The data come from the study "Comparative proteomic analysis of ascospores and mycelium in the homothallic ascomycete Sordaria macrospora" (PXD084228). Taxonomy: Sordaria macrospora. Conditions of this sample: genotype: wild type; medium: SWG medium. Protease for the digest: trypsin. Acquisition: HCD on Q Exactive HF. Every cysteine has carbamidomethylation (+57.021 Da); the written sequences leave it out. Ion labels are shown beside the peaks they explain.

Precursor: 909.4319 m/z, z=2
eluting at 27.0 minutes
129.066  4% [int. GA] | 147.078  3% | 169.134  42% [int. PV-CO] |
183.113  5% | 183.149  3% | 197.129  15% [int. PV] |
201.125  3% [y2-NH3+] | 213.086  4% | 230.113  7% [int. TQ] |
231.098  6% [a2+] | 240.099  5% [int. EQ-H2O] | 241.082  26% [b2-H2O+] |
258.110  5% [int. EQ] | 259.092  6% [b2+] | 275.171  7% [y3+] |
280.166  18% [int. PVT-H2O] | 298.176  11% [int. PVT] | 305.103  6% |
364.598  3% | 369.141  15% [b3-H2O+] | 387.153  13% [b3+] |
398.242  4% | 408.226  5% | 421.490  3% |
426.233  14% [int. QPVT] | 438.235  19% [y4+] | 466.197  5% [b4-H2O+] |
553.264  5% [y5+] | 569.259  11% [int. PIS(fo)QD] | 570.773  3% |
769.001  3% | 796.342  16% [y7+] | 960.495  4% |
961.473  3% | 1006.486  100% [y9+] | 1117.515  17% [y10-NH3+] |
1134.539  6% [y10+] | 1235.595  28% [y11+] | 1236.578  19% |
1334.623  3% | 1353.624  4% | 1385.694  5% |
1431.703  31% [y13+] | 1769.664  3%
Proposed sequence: EEQPVTQPIS(fo)QDYGAK
Chance of being right: 0.90
Calculated mass: 1816.8479 Da
Mass error: +0.7 ppm
Protein: 40S ribosomal protein S3 (SMACR_01921, A0A8S8ZF38)
Protein positions: 218-233